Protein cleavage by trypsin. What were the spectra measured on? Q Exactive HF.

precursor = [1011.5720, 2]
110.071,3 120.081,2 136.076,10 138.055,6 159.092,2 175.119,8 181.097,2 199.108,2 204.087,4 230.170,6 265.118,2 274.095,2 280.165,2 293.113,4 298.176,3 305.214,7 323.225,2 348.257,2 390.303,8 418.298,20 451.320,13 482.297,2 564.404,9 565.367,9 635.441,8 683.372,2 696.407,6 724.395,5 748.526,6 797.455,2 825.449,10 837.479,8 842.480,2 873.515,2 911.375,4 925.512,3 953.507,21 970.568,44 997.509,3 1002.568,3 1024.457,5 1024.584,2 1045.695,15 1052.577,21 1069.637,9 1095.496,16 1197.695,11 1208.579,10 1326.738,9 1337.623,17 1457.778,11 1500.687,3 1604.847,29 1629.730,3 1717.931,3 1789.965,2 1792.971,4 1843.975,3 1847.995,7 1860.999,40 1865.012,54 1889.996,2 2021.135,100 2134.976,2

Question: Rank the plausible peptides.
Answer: [+304.2071]-IFMEQVPGGSLSALLR [confident]

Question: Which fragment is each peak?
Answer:
120.081: imm F
175.119: y1
305.214: intact tag
390.303: a1
418.298: b1
565.367: b2
696.407: b3
797.455: a4
825.449: b4
873.515: y9
925.512: a5
953.507: b5
970.568: y10
1002.568: parent-H2O^2
1024.584: a6
1052.577: b6
1069.637: y11
1197.695: y12
1326.738: y13
1457.778: y14
1604.847: y15

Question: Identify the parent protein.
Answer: mitogen-activated protein kinase kinase kinase (Map3k5, A0A8I6AEL0), residues 759 to 774; number of other genes with the same peptide: 2.